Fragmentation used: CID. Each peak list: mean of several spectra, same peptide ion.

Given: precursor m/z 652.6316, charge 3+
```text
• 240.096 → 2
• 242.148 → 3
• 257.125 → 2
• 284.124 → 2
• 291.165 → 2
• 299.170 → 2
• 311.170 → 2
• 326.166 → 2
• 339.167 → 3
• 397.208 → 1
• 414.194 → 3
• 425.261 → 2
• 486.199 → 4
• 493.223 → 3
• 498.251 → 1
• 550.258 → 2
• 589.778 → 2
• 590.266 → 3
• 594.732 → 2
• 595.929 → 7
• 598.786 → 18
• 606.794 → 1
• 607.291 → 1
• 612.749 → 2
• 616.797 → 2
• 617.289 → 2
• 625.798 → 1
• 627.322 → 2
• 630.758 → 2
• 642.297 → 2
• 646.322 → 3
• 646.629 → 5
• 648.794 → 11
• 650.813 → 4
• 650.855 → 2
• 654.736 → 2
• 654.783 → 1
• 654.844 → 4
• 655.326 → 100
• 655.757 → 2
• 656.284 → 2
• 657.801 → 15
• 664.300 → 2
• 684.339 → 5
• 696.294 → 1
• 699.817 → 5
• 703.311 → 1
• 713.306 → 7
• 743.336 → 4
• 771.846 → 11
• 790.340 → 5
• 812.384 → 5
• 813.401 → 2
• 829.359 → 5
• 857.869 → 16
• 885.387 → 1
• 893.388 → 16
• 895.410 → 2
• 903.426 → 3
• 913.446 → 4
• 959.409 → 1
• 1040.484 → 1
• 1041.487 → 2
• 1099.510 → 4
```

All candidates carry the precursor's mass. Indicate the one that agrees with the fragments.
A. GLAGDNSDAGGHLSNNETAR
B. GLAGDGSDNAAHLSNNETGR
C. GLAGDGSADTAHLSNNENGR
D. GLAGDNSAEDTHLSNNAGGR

Candidate C. b and y ions with a match: 8 for A, 12 for B, 14 for C and 7 for D.

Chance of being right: 0.99
Fragment assignments:
893.39  y18 2+
857.87  y17 2+
771.85  y15 2+
595.93  y18 3+
829.36  y16 2+
790.34  y7
646.63  prec-H2O 3+
699.82  y13 2+
743.34  y14 2+
242.15  b3
414.19  b5
903.43  y8
664.30  y12 2+
299.17  b4
1041.49  y9 13C
1040.48  y9
703.31  y6